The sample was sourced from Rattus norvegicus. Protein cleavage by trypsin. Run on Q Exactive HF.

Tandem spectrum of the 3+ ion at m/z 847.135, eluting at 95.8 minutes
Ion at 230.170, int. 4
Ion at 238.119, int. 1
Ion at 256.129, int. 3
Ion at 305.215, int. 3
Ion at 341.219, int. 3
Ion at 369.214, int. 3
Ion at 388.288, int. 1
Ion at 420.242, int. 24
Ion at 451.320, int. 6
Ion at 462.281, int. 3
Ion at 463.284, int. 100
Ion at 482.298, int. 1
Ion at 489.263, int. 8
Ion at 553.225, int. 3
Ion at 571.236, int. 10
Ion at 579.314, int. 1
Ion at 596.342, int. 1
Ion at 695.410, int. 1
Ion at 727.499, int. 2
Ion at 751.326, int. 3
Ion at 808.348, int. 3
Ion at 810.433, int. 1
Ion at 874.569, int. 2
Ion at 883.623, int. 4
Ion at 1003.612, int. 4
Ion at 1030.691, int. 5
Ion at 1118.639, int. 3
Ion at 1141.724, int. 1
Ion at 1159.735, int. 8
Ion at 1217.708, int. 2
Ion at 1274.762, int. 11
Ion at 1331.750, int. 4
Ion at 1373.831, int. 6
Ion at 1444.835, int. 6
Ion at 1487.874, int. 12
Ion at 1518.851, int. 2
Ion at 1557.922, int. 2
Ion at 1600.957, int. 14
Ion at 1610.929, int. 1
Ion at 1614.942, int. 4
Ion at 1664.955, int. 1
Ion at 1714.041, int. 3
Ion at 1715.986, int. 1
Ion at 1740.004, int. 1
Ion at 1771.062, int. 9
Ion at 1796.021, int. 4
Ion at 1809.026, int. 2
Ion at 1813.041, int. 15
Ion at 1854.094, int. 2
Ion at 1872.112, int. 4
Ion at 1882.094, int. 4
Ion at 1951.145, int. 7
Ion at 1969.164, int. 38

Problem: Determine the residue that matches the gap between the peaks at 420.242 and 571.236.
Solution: Taking the difference yields 150.994, in agreement with cysteine (C) with trioxidation, residue mass 150.994.

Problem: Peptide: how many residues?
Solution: Length: 14 residues.

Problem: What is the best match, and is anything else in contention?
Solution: [TMTpro]-DC[Trioxidation]PTGILNVDEFK[TMTpro]K[TMTpro] - good

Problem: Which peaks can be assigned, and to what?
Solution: 1969.164: y12, 420.242: b1, 1600.957: y8, 1487.874: y7, 1274.762: y5, 571.236: b2, 1771.062: y10, 1159.735: y4, 1951.145: y12-H2O, 1373.831: y6, 451.320: y1, 1030.691: y3, 883.623: y2, 1872.112: y11, 341.219: internal ILN, 1714.041: y9, 553.225: b2-H2O, 751.326: b4-H2O, 369.214: internal PTGI, 808.348: b5-H2O, 256.129: internal PTG, 305.215: tag ion, 1854.094: y11-H2O, 1141.724: y4-H2O, 596.342: internal PTGILN, 482.298: internal PTGIL, 238.119: internal PTG-H2O

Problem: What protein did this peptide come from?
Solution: Neuron-specific calcium-binding protein hippocalcin (Hpca, P84076), residues 37 to 50 (not unique: other genes encoding it, 1).

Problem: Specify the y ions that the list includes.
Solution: y1, y2, y3, y4, y5, y6, y7, y8, y9, y10, y11 and y12.

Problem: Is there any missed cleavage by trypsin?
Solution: missed=1; after K13.